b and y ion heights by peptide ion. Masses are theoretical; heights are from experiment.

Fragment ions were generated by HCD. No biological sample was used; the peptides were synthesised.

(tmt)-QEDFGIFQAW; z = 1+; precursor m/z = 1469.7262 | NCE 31
  276.134[5] [y2]
  358.229[25] [b1]
  487.271[28] [b2]
  602.298[100] [b3]
  721.367[13] [y6]
  749.367[35] [b4]
  806.388[85] [b5]
  919.472[76] [b6]
  1066.541[36] [b7]
  1194.599[27] [b8]
  1265.636[8] [b9]

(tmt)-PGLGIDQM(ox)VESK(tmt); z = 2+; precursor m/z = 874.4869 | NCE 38
  376.276[38] [y1]
  384.244[38] [b2]
  463.308[67] [y2]
  497.328[43] [b3]
  554.350[43] [b4]
  592.350[33] [y3]
  667.434[24] [b5]
  691.419[24] [y4]
  782.461[100] [b6]
  910.520[29] [b7]
  966.513[5] [y6]

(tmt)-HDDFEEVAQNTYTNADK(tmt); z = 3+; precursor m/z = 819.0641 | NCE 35
  299.145[7] [b3++]
  367.229[9] [b1]
  372.679[6] [b4++]
  376.276[76] [y1]
  437.201[33] [b5++]
  482.256[12] [b2]
  491.303[40] [y2]
  501.722[100] [b6++]
  551.256[22] [b7++]
  562.340[35] [y3]
  578.296[13] [y8++]
  586.775[10] [b8++]
  597.283[29] [b3]
  650.804[6] [b9++]
  676.383[44] [y4]
  744.351[13] [b4]
  777.430[62] [y5]
  873.394[27] [b5]
  940.494[28] [y6]
  1002.437[70] [b6]
  1041.541[13] [y7]
  1101.505[36] [b7]
  1155.584[9] [y8]
  1172.542[33] [b8]
  1300.601[11] [b9]

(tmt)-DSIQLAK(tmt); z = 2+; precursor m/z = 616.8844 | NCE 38
  345.197[100] [b1]
  376.276[19] [y1]
  432.229[7] [b2]
  447.313[14] [y2]
  545.313[4] [b3]
  560.397[9] [y3]
  673.372[8] [b4]
  688.456[6] [y4]
  786.456[5] [b5]
  801.540[2] [y5]
  857.493[4] [b6]
  888.572[26] [y6]

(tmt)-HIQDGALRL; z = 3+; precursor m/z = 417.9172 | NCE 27
  132.102[3] [y1]
  184.118[8] [b1++]
  240.660[4] [b2++]
  288.203[6] [y2]
  304.690[32] [b3++]
  362.203[21] [b4++]
  367.229[100] [b1]
  386.719[5] [y7++]
  390.714[9] [b5++]
  401.287[12] [y3]
  426.232[4] [b6++]
  443.261[2] [y8++]
  472.324[7] [y4]
  480.313[44] [b2]
  529.346[40] [y5]
  608.372[2] [b3]
  644.373[62] [y6]
  772.431[16] [y7]

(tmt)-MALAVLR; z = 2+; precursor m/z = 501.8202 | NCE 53
  175.119[78] [y1]
  288.203[8] [y2]
  361.211[50] [b1]
  387.271[3] [y3]
  432.248[100] [b2]
  458.309[3] [y4]
  545.332[72] [b3]
  571.393[2] [y5]
  616.369[27] [b4]
  642.430[3] [y6]

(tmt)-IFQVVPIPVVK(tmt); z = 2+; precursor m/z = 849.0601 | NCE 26
  343.254[36] [b1]
  376.276[20] [y1]
  475.344[10] [y2]
  490.323[18] [b2]
  618.381[20] [b3]
  671.465[42] [y4]
  717.450[40] [b4]
  784.549[2] [y5]
  816.518[100] [b5]
  881.602[97] [y6]
  913.571[1] [b6]
  980.671[25] [y7]
  1026.655[19] [b7]
  1079.739[8] [y8]
  1207.798[5] [y9]
  1222.776[4] [b9]
  1321.844[5] [b10]
  1354.866[13] [y10]

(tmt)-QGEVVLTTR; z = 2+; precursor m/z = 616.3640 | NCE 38
  175.119[100] [y1]
  276.167[15] [y2]
  358.229[47] [b1]
  377.214[10] [y3]
  415.250[9] [b2]
  490.298[7] [y4]
  544.293[40] [b3]
  589.367[6] [y5]
  643.361[50] [b4]
  688.435[12] [y6]
  742.430[42] [b5]
  817.478[2] [y7]
  855.514[17] [b6]
  874.499[20] [y8]
  956.561[5] [b7]

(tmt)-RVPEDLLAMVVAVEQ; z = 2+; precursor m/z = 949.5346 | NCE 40
  147.076[10] [y1]
  276.119[2] [y2]
  386.271[6] [b1]
  485.340[2] [b2]
  526.819[43] [b7++]
  562.337[100] [b8++]
  627.858[58] [b9++]
  677.392[19] [b10++]
  711.435[2] [b4]
  726.926[4] [b11++]
  826.462[18] [b5]
  939.546[6] [b6]
  1052.630[4] [b7]
  1123.667[17] [b8]
  1254.708[11] [b9]
  1353.776[5] [b10]

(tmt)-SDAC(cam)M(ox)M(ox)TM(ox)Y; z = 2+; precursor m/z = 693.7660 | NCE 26
  329.117[79] [y2]
  430.164[29] [y3]
  432.229[10] [b2]
  503.266[23] [b3]
  577.200[15] [y4]
  663.297[58] [b4]
  810.332[100] [b5]
  957.368[90] [b6]
  1058.415[98] [b7]
  1205.451[10] [b8]

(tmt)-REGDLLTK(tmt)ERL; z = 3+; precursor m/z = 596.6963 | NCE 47
  132.102[6] [y1]
  193.639[5] [b1++]
  258.161[4] [b2++]
  288.203[29] [y2]
  344.185[100] [b4++]
  386.271[20] [b1]
  400.727[6] [b5++]
  417.246[3] [y3]
  438.279[6] [y5++]
  457.269[7] [b6++]
  494.821[46] [y6++]
  515.314[4] [b2]
  551.363[23] [y7++]
  572.335[8] [b3]
  637.388[5] [y9++]
  687.362[70] [b4]
  701.909[5] [y10++]
  800.446[8] [b5]
  875.551[6] [y5]
  913.530[4] [b6]
  988.635[7] [y6]
  1014.578[6] [b7]
  1101.719[4] [y7]

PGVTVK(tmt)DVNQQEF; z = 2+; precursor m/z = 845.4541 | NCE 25
  155.081[17] [b2]
  166.086[12] [y1]
  254.150[23] [b3]
  295.129[4] [y2]
  355.198[14] [b4]
  423.187[24] [y3]
  454.266[11] [b5]
  463.779[6] [b7++]
  513.313[3] [b8++]
  551.246[7] [y4]
  570.335[7] [b9++]
  634.364[29] [b10++]
  665.289[12] [y5]
  698.393[60] [b11++]
  762.915[100] [b12++]
  764.357[7] [y6]
  811.524[39] [b6]
  879.384[5] [y7]
  926.551[34] [b7]
  1025.619[41] [b8]
  1139.662[23] [b9]
  1236.642[16] [y8]
  1267.721[19] [b10]
  1335.711[8] [y9]
  1436.758[9] [y10]

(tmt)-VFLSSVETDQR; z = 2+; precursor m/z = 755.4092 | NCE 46
  175.119[28] [y1]
  303.178[100] [y2]
  329.239[42] [b1]
  418.204[2] [y3]
  476.307[41] [b2]
  519.252[7] [y4]
  589.391[19] [b3]
  648.295[1] [y5]
  676.423[18] [b4]
  747.363[2] [y6]
  763.455[15] [b5]
  834.395[2] [y7]
  862.524[3] [b6]
  921.427[5] [y8]
  991.566[3] [b7]
  1034.511[3] [y9]
  1181.580[5] [y10]
  1335.699[1] [b10]

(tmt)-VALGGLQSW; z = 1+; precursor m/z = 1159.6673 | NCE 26
  205.097[1] [y1]
  329.239[23] [b1]
  400.276[34] [b2]
  420.188[4] [y3]
  513.360[56] [b3]
  570.381[26] [b4]
  627.403[28] [b5]
  647.315[3] [y6]
  740.487[69] [b6]
  760.399[8] [y7]
  831.436[19] [y8]
  868.545[100] [b7]
  955.577[78] [b8]